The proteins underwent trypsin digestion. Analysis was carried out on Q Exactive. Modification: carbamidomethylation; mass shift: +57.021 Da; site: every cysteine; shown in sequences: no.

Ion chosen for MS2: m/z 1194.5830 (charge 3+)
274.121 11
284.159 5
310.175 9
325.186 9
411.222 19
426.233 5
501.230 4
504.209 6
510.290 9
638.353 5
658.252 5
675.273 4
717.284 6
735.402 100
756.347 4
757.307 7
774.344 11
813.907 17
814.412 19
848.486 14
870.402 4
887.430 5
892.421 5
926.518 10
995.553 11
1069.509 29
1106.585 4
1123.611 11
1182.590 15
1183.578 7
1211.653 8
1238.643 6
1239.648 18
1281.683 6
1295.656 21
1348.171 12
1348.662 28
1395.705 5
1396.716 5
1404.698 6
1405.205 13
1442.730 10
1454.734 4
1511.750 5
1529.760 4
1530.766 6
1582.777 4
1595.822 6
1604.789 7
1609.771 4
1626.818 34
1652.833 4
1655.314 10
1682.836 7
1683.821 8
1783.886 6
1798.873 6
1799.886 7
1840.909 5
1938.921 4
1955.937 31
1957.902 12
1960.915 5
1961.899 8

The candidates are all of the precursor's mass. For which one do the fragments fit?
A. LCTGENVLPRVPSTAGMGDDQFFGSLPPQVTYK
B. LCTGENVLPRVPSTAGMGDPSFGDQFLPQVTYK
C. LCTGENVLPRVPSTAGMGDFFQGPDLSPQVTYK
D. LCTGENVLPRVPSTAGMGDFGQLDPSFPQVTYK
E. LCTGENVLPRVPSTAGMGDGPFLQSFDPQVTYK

Answer: B

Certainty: high
Peak identities:
ion	m/z
y6	735.40
y14	1626.82
b19	1955.94
y25 2+ isotope	1348.66
y11	1295.66
y3	411.22
y14 2+ isotope	814.41
b11	1239.65
y14 2+	813.91
y7	848.49
y26 2+ isotope	1405.21
y25 2+	1348.17
b2	274.12
y8	995.55
y9	1123.61
b7	774.34
y12	1442.73
y2	310.18
internal PQV	325.19
y4	510.29
a11	1211.65
y16 isotope	1799.89
b7-NH3	757.31
y10	1238.64
y26 2+	1404.70
y13 isotope	1530.77
internal PSFGD	504.21
b17	1783.89
b15	1595.82
y16	1798.87
internal VPS	284.16
internal PQVT	426.23
b8	887.43
y5	638.35
b18	1840.91
b6-NH3	658.25
y26-H2O 2+	1395.71
y13-H2O	1511.75
y13	1529.76
y14-NH3	1609.77
b8-NH3	870.40
y9-NH3	1106.59
b7-H2O	756.35
b6	675.27
b16	1652.83
b19-NH3	1938.92